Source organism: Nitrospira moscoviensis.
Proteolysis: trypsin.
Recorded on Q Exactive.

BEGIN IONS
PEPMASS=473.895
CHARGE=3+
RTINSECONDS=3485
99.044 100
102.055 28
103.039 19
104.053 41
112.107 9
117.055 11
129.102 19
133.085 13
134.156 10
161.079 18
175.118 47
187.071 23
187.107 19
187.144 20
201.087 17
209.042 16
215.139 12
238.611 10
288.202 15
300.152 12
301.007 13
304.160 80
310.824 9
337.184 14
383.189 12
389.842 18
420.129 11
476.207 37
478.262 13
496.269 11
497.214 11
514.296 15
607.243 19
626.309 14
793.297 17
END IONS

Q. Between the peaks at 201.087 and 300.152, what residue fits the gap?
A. Here the gap is 99.065, a match for valine (V) with its residue mass of 99.068.

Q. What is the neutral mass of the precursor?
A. 1418.663 Da. Working: subtract the proton mass 1.00728 from the m/z, then multiply by 3.

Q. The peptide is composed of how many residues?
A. The peptide has 13 residues.

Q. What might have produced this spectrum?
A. EAVITLGEMGDER
Conf.: high

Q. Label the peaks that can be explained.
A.
102.055 → a1
104.053 → Imm-M
175.118 → y1
187.071 → internal-GE
187.144 → internal-IT-CO
201.087 → b2
215.139 → internal-IT
238.611 → y4^2
300.152 → b3
304.160 → y2
476.207 → y4
496.269 → b5-H2O
514.296 → b5
607.243 → y5

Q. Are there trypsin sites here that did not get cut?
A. No missed sites.

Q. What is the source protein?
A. HEAT repeat domain-containing protein (NITMOv2_1179, A0A0K2G9J4), residues 74 to 86.

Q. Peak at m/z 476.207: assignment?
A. The m/z 476.207 peak is y4, meaning the last 4 residues (GDER), charge 1+.